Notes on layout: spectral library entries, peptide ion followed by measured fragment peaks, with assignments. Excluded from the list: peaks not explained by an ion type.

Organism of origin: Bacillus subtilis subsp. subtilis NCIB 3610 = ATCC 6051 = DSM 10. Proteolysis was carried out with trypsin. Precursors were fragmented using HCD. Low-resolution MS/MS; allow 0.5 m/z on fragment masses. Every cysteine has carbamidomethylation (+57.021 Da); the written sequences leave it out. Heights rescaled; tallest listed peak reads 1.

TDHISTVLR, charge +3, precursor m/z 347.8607
225.14 / 0.099 b4-H2O^2
271.09 / 0.193 y2-NH3
288.22 / 1.000 y2 or y5^2
354.18 / 0.417 b3
355.11 / 0.071 b3 iso1
387.21 / 0.396 y3
388.19 / 0.094 y3 iso1
467.15 / 0.107 b4
488.27 / 0.199 y4
489.24 / 0.045 y4 iso1
536.14 / 0.098 b5-H2O
554.13 / 0.063 b5
575.23 / 0.276 y5
576.21 / 0.067 y5 iso1
688.28 / 0.143 y6
689.27 / 0.054 y6 iso1
Confidence in the match: near certain, 99%

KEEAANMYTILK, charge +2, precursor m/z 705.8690
230.16 / 0.153 a2
240.16 / 0.503 b2-H2O
258.11 / 0.219 b2
260.19 / 1.000 y2
369.05 / 0.153 b3-H2O
373.23 / 0.264 y3
387.19 / 0.151 b3
441.05 / 0.117 b4-NH3
458.10 / 0.134 b4
474.23 / 0.348 y4
519.86 / 0.326 b9^2
529.05 / 0.202 b5
637.21 / 0.157 y5
697.12 / 0.220 precursor-H2O^2
768.22 / 0.115 y6
774.16 / 0.323 b7
882.53 / 0.298 y7
937.43 / 0.122 b8
953.50 / 0.263 y8
1020.34 / 0.227 b9-H2O
1021.34 / 0.179 b9-H2O iso1
1024.35 / 0.342 y9
1025.49 / 0.143 y9 iso1
1038.35 / 0.305 b9
1133.44 / 0.096 b10-H2O
1134.39 / 0.102 b10-NH3
1151.55 / 0.207 b10
1152.70 / 0.163 b10 iso1
1153.60 / 0.525 y10
1154.64 / 0.205 y10 iso1
Confidence in the match: near certain, 99%

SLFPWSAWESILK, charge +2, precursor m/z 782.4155
201.18 / 0.566 b2
243.17 / 0.176 y2-NH3
260.17 / 0.174 y2
460.20 / 0.196 y4
589.39 / 0.165 y5
608.83 / 1.000 y10^2
682.44 / 0.459 y11^2
775.36 / 0.160 y6
846.41 / 0.209 y7
933.38 / 0.513 y8
934.40 / 0.264 y8 iso1
1119.48 / 0.203 y9
Confidence in the match: near certain, 99%

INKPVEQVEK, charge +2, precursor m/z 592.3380
211.11 / 0.059 b2-NH3
228.14 / 0.166 b2
258.07 / 0.064 y2-H2O
276.17 / 0.053 y2
338.18 / 0.023 b3-H2O
339.18 / 0.079 b3-NH3
375.16 / 0.023 y3
414.94 / 0.091 y7^2
436.26 / 0.035 b4-NH3
478.94 / 0.288 y8^2
485.21 / 0.037 y4-H2O
503.18 / 0.062 y4
535.76 / 0.113 y9^2
632.25 / 0.064 y5
633.23 / 0.024 y5 iso1
681.35 / 0.024 b6
731.38 / 0.064 y6
810.31 / 0.032 y7-H2O
828.37 / 1.000 y7
829.41 / 0.274 y7 iso1
956.42 / 0.125 y8
957.60 / 0.072 y8 iso1
Confidence in the match: near certain, 99%

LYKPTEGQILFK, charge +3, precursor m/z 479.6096
261.17 / 0.074 y4^2
277.19 / 0.157 b2
294.21 / 0.633 y2
407.22 / 0.420 y3
408.18 / 0.099 y3 iso1
516.81 / 0.798 y9^2
520.20 / 0.375 y4
521.30 / 0.112 y4 iso1
580.91 / 0.696 y10^2
585.30 / 0.068 b5-H2O
631.36 / 0.088 y5-NH3
662.48 / 0.228 y11^2
705.35 / 0.415 y6
706.38 / 0.103 y6 iso1
834.41 / 0.191 y7
917.35 / 0.174 b8
935.51 / 0.184 y8
936.39 / 0.071 y8 iso1
1014.52 / 0.138 y9-H2O
1032.51 / 1.000 y9
1033.64 / 0.707 y9 iso1
Confidence in the match: near certain, 99%

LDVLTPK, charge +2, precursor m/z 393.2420
201.14 / 0.237 a2
226.15 / 0.143 y2-H2O
229.13 / 0.323 b2
244.21 / 1.000 y2
310.20 / 0.022 b3-H2O
328.16 / 0.138 b3
345.25 / 0.305 y3
440.25 / 0.156 y4-H2O
458.20 / 0.144 y4
459.19 / 0.022 y4 iso1
557.26 / 0.466 y5
558.26 / 0.066 y5 iso1
672.32 / 0.771 y6
673.36 / 0.092 y6 iso1
Confidence in the match: near certain, 99%